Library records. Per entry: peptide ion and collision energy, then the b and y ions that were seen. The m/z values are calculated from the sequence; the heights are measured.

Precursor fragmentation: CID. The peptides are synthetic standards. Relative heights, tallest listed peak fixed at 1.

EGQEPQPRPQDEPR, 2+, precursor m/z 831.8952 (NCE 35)
272.17=0.67 <y2>
401.21=0.42 <y3>
516.24=0.02 <y4>
610.31=0.60 <y10^2>
669.28=0.02 <b6>
674.83=0.02 <y11^2>
738.86=0.03 <y12^2>
741.35=0.14 <y6>
767.37=0.53 <y13^2>
922.44=0.07 <b8>
994.51=0.04 <y8>
1147.55=0.03 <b10>
1262.58=1.00 <b11>
1391.62=0.57 <b12>
1488.67=0.02 <b13>

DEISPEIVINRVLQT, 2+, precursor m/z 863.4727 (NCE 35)
245.08=0.02 <b2>
248.12=0.03 <y2>
358.16=0.08 <b3>
361.21=0.10 <y3>
445.19=0.15 <b4>
460.28=0.04 <y4>
542.25=0.02 <b5>
616.38=0.12 <y5>
633.84=0.08 <b11^2>
641.38=0.29 <y11^2>
671.29=0.07 <b6>
683.37=0.18 <b12^2>
684.90=0.15 <y12^2>
730.42=0.39 <y6>
739.91=0.18 <b13^2>
741.44=0.07 <y13^2>
784.37=0.22 <b7>
803.94=1.00 <b14^2>
805.96=0.05 <y14^2>
843.50=0.39 <y7>
883.44=0.21 <b8>
942.57=0.45 <y8>
996.52=0.20 <b9>
1055.66=0.10 <y9>
1110.57=0.07 <b10>
1184.70=0.02 <y10>
1266.67=0.20 <b11>
1281.75=0.50 <y11>
1365.74=0.53 <b12>
1368.78=0.19 <y12>
1478.82=0.80 <b13>
1481.87=0.01 <y13>

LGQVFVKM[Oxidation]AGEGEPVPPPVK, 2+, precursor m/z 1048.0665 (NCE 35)
343.23=0.06 <y3>
440.29=0.19 <y4>
537.34=1.00 <y5>
545.31=0.08 <b5>
644.38=0.19 <b6>
733.46=0.22 <y7>
772.47=0.06 <b7>
849.45=0.06 <y16^2>
862.50=0.06 <y8>
898.98=0.03 <y17^2>
919.51=0.36 <b8>
975.01=0.06 <b19^2>
990.54=0.11 <b9>
991.52=0.08 <y19^2>
1105.59=0.31 <y11>
1176.61=0.36 <b11>
1323.66=0.31 <y13>
1362.67=0.17 <b13>
1451.76=0.22 <y14>
1550.82=0.08 <y15>
1558.79=0.75 <b15>
1655.85=0.03 <b16>
1697.89=0.03 <y16>

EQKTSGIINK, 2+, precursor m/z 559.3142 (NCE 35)
258.11=0.12 <b2>
261.16=0.15 <y2>
374.24=0.42 <y3>
386.20=0.06 <b3>
429.24=0.06 <b8^2>
430.76=0.08 <y8^2>
486.26=0.60 <b9^2>
487.32=0.35 <y4>
494.79=1.00 <y9^2>
544.35=0.38 <y5>
631.38=0.40 <y6>
732.43=0.62 <y7>
744.39=0.02 <b7>
860.52=0.35 <y8>
971.52=0.12 <b9>

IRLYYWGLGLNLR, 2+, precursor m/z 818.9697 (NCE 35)
270.19=0.13 <b2>
288.20=0.06 <y2>
343.22=0.01 <y6^2>
371.73=0.03 <y7^2>
383.28=0.08 <b3>
402.25=0.06 <y3>
476.76=0.02 <b7^2>
515.33=0.06 <y4>
533.30=0.03 <b8^2>
546.34=0.16 <b4>
561.81=0.04 <b9^2>
572.35=0.34 <y5>
618.35=0.06 <b10^2>
675.37=0.13 <b11^2>
684.38=0.23 <y11^2>
685.44=0.18 <y6>
709.40=0.31 <b5>
731.91=0.08 <b12^2>
742.46=0.86 <y7>
762.43=0.32 <y12^2>
895.48=0.31 <b6>
928.54=0.90 <y8>
952.50=0.24 <b7>
1065.59=0.36 <b8>
1091.60=0.75 <y9>
1122.61=0.31 <b9>
1235.69=0.26 <b10>
1254.66=0.55 <y10>
1349.74=0.31 <b11>
1367.75=1.00 <y11>
1462.82=0.22 <b12>

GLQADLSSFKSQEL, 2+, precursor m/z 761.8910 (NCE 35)
261.14=0.03 <y2>
299.17=0.02 <b3>
370.21=0.02 <b4>
389.20=0.02 <y3>
476.24=0.05 <y4>
485.24=0.05 <b5>
567.79=0.02 <b11^2>
577.29=0.01 <y10^2>
598.32=0.18 <b6>
604.33=0.24 <y5>
612.81=0.03 <y11^2>
631.82=0.07 <b12^2>
676.84=0.10 <y12^2>
685.35=0.14 <b7>
696.34=1.00 <b13^2>
733.38=0.05 <y13^2>
751.40=0.06 <y6>
772.38=0.03 <b8>
838.43=0.19 <y7>
919.45=0.13 <b9>
925.46=0.22 <y8>
1038.55=0.07 <y9>
1047.55=0.14 <b10>
1134.58=0.08 <b11>
1153.57=0.06 <y10>
1224.61=0.05 <y11>
1262.64=0.23 <b12>
1391.68=0.01 <b13>

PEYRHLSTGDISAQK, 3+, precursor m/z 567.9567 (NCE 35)
173.61=0.02 <y3^2>
217.12=0.02 <y4^2>
227.10=0.12 <b2>
273.67=0.02 <y5^2>
275.17=0.03 <y2>
331.18=0.02 <y6^2>
342.17=0.08 <b5^2>
346.21=0.04 <y3>
359.69=0.02 <y7^2>
390.17=0.05 <b3>
398.71=0.55 <b6^2>
410.21=0.04 <y8^2>
433.24=0.27 <y4>
442.22=0.47 <b7^2>
453.73=0.03 <y9^2>
492.75=0.15 <b8^2>
510.27=0.10 <y10^2>
521.26=0.13 <b9^2>
546.32=0.87 <y5>
578.80=0.24 <y11^2>
635.31=0.18 <b11^2>
656.85=0.12 <y12^2>
661.35=0.16 <y6>
678.83=0.14 <b12^2>
683.33=0.33 <b5>
714.35=0.18 <b13^2>
718.37=0.28 <y7>
738.38=1.00 <y13^2>
778.38=0.37 <b14^2>
796.41=0.12 <b6>
802.90=0.40 <y14^2>
819.42=0.29 <y8>
883.44=0.02 <b7>
906.45=0.35 <y9>
984.49=0.01 <b8>
1019.54=0.02 <y10>
1156.60=0.03 <y11>

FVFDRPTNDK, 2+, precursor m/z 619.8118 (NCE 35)
247.14=0.30 <b2>
262.14=0.07 <y2>
287.65=0.01 <y5^2>
365.70=0.14 <y6^2>
376.18=0.06 <y3>
394.21=0.02 <b3>
423.21=0.04 <y7^2>
477.23=0.04 <y4>
489.25=0.01 <b8^2>
496.74=0.85 <y8^2>
509.24=0.23 <b4>
546.28=0.32 <y9^2>
574.28=0.28 <y5>
665.34=0.26 <b5>
730.38=0.73 <y6>
762.39=0.04 <b6>
845.41=0.25 <y7>
863.44=0.10 <b7>
977.48=0.14 <b8>
992.48=1.00 <y8>
1091.55=0.05 <y9>
1092.51=0.41 <b9>

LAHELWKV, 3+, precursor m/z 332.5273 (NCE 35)
118.09=0.01 <y1>
185.13=0.02 <b2>
246.18=0.03 <y2>
282.66=0.02 <b5^2>
322.19=0.03 <b3>
406.23=0.08 <y6^2>
432.26=0.09 <y3>
439.75=0.07 <b7^2>
441.75=1.00 <y7^2>
451.23=0.05 <b4>
545.34=0.01 <y4>

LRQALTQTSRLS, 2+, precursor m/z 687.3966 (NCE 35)
219.13=0.01 <y2>
270.19=0.11 <b2>
342.21=0.02 <b6^2>
346.19=0.01 <y6^2>
375.24=0.03 <y3>
396.71=0.03 <y7^2>
398.25=0.08 <b3>
406.24=0.06 <b7^2>
453.26=0.04 <y8^2>
456.77=0.03 <b8^2>
462.27=0.07 <y4>
469.29=0.11 <b4>
500.28=0.02 <b9^2>
552.80=0.06 <y10^2>
563.31=0.11 <y5>
578.33=1.00 <b10^2>
582.37=0.47 <b5>
630.85=0.04 <y11^2>
634.88=0.48 <b11^2>
792.42=0.21 <y7>
811.48=0.12 <b7>
905.51=0.15 <y8>
912.53=0.07 <b8>
976.54=0.13 <y9>
999.56=0.05 <b9>
1104.60=0.28 <y10>

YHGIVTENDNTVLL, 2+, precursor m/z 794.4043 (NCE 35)
245.19=0.13 <y2>
301.13=0.02 <b2>
344.25=0.02 <y3>
358.15=0.01 <b3>
445.30=0.01 <y4>
471.24=0.04 <b4>
559.34=0.04 <y5>
570.30=0.15 <b5>
572.26=0.02 <b10^2>
622.78=0.24 <b11^2>
671.35=0.08 <b6>
672.31=0.62 <b12^2>
674.37=0.02 <y6>
728.86=1.00 <b13^2>
800.39=0.02 <b7>
914.44=0.05 <b8>
917.46=0.02 <y8>
1018.51=0.12 <y9>
1029.46=0.06 <b9>
1117.57=0.04 <y10>
1143.51=0.06 <b10>
1244.55=0.14 <b11>
1343.62=0.68 <b12>

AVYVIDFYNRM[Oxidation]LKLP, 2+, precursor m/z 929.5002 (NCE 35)
334.18=0.02 <b3>
433.24=0.02 <b4>
546.33=0.03 <b5>
599.33=0.02 <y9^2>
621.32=0.03 <b10^2>
661.36=0.03 <b6>
694.84=0.05 <b11^2>
751.38=0.01 <b12^2>
808.42=0.02 <b7>
815.43=0.06 <b13^2>
871.97=1.00 <b14^2>
887.51=0.02 <y7>
893.98=0.02 <y14^2>
971.49=0.01 <b8>
1085.53=0.02 <b9>
1197.64=0.05 <y9>
1241.63=0.02 <b10>
1388.67=0.02 <b11>
1501.75=0.07 <b12>

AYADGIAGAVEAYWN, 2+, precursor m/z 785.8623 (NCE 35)
319.14=0.22 <y2>
421.17=0.05 <b4>
478.19=0.02 <b5>
482.20=0.16 <y3>
553.24=0.20 <y4>
591.28=0.37 <b6>
662.31=0.35 <b7>
682.28=0.51 <y5>
719.34=1.00 <b8>
790.37=0.04 <b9>
852.39=0.06 <y7>
889.44=0.46 <b10>
909.41=0.22 <y8>
980.45=0.49 <y9>
1018.48=0.22 <b11>
1089.52=0.17 <b12>
1150.55=0.04 <y11>
1252.58=0.46 <b13>
1265.58=0.02 <y12>
1438.66=0.23 <b14>

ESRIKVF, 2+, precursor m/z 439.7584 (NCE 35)
166.09=0.29 <y1>
217.08=0.01 <b2>
243.64=0.02 <b4^2>
265.15=0.31 <y2>
307.68=0.03 <b5^2>
331.72=0.01 <y5^2>
357.22=1.00 <b6^2>
373.18=0.09 <b3>
375.24=0.84 <y6^2>
393.25=0.06 <y3>
486.27=0.06 <b4>
506.33=0.02 <y4>
614.36=0.60 <b5>
662.43=0.05 <y5>
713.43=0.27 <b6>
749.47=0.02 <y6>